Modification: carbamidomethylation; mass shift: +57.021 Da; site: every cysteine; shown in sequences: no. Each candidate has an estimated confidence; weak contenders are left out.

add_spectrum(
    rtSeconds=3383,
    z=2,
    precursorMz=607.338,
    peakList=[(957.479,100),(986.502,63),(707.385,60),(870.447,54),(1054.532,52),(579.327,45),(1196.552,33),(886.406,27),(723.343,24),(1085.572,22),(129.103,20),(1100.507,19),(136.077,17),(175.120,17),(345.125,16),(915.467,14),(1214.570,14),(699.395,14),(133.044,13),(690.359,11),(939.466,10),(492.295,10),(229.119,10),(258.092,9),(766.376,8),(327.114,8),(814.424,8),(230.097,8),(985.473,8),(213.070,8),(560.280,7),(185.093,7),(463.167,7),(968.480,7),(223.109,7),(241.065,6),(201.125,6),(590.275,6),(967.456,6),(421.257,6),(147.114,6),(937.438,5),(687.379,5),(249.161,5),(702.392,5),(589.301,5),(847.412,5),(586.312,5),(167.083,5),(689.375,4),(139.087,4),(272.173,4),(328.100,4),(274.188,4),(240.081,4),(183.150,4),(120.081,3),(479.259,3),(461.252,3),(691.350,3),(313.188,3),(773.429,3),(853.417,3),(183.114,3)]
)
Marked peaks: y8 = 986.502; y9 = 1085.572; y1 = 175.120; y7 = 915.467; y5 = 699.395; y6 = 814.424; y8-H2O = 968.480; y4 = 586.312; y2 = 272.173
Likeliest peptide: KVATDIWQPR
Assignment confidence: 99%
Modified residues: none
Elemental formula: C55H88N16O15
Monoisotopic mass: 1212.6615 Da
Bond coverage: 8 of 9
Stretches of unproven order: W7-Q8

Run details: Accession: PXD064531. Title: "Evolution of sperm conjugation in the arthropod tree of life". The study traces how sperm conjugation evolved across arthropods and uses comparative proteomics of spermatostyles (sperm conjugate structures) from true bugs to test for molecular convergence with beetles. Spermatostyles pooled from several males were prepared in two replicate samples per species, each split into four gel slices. Conditions of this sample: organism: Cuerna striata; material: spermatostyles (pooled from several males); extract: SDS-PAGE gel slice, in-gel tryptic digest; fraction: gel slice 2. Protease for the digest: trypsin. Data were collected on Orbitrap Fusion Lumos.